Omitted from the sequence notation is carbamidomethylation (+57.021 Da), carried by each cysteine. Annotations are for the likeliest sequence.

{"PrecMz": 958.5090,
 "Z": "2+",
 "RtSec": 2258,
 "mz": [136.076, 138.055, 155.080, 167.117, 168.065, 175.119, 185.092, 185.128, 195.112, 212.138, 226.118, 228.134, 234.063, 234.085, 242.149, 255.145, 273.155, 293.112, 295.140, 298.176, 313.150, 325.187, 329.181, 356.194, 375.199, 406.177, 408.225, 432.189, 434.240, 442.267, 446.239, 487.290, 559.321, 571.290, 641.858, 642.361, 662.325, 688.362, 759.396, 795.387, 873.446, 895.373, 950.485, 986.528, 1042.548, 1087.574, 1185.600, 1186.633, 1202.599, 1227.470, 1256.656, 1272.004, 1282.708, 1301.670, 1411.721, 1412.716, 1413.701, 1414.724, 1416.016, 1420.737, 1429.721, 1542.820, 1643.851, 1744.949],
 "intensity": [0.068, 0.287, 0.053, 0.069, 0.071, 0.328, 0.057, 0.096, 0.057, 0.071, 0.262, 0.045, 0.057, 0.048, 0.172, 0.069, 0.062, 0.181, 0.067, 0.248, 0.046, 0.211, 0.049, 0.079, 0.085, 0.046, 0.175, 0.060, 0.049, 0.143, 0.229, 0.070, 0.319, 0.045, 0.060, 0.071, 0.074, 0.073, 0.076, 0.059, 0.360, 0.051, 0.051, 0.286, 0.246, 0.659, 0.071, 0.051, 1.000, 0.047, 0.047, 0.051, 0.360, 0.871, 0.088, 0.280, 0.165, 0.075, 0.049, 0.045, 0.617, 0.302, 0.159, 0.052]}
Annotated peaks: y11 at 1202.60, y12 at 1301.67, y10 at 1087.57, y13 at 1429.72, y8 at 873.45, y1 at 175.12, y5 at 559.32, y14 at 1542.82, y9 at 986.53, y13-NH3 at 1412.72, y4 at 446.24, int. LQ at 242.15, y15 at 1643.85, int. TLQV at 442.27, int. LA at 185.13, y13-H2O at 1411.72, y3 at 375.20, b3-H2O at 356.19, y7 at 759.40, y6 at 688.36, b4 at 487.29, b2-H2O at 255.15, b2 at 273.16, int. TLN at 329.18, int. QV at 228.13
Suggested sequence: (+43.01)-KTTLQVDTLNAELAAER
ID confidence: 98%
Other possibilities: nothing close
Molecular formula: C80H138N24O30
Monoisotopic mass: 1915.0011 Da
Mass error: +1.2 ppm
Backbone bonds with an ion: 14 of 16
Species: Homo sapiens
Measured neutral mass: 1915.003 Da
Order not fixed by the main ion series: K1-T2, A15-E16

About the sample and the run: The analysed material came from Homo sapiens. The sample: material: lung tissue; clinical group: adjacent non-tumor lung; method: label-free LC-MS/MS, Q Exactive, basic reversed-phase fractionation; fraction: bRPLC fraction 12. Enzyme: trypsin. The peptide ions were fragmented by HCD.